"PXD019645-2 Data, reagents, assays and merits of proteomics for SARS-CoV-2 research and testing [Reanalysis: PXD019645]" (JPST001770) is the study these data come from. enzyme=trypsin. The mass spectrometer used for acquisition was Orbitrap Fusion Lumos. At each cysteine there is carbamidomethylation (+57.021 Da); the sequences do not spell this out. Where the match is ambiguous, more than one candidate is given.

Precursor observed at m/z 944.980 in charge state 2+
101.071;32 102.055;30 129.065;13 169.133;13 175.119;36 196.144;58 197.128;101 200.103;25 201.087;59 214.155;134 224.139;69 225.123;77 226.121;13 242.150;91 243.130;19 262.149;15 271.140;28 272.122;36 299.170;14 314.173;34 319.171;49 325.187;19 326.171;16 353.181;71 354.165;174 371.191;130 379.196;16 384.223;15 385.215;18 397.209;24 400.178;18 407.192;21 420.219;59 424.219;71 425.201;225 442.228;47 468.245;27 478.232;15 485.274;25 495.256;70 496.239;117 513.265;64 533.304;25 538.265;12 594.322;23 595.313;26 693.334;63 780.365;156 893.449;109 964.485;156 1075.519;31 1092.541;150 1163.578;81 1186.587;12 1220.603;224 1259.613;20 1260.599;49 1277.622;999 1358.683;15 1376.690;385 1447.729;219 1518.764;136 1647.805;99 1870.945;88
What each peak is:
101.07  a1
102.06  imm. E
129.07  int. GA
175.12  y1
200.10  int. AQ
201.09  int. EA
214.16  a2
224.14  b2-H2O
225.12  b2-NH3
242.15  b2
262.15  y2
271.14  int. AQA
272.12  int. EAA
299.17  int. AAVG
319.17  y3
353.18  b3-H2O
354.17  b3-NH3
371.19  b3
384.22  int. AQAL
420.22  y4
424.22  b4-H2O
425.20  b4-NH3
442.23  b4
485.27  a5
495.26  b5-H2O
496.24  b5-NH3
513.27  b5
533.30  y5
538.27  y10-NH3++
594.32  b6-H2O
693.33  y6
780.37  y7
893.45  y8
964.49  y9
1075.52  y10-NH3
1092.54  y10
1163.58  y11
1220.60  y12
1259.61  y13-H2O
1260.60  y13-NH3
1277.62  y13
1358.68  y14-H2O
1376.69  y14
1447.73  y15
1518.76  y16
1647.81  y17
Ranking:
1. QLEAAVGGAQALSCLTGSR	very strong
Cleavages seen: 17 of 18 | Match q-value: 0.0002 | Stretches of unproven order: Q1-L2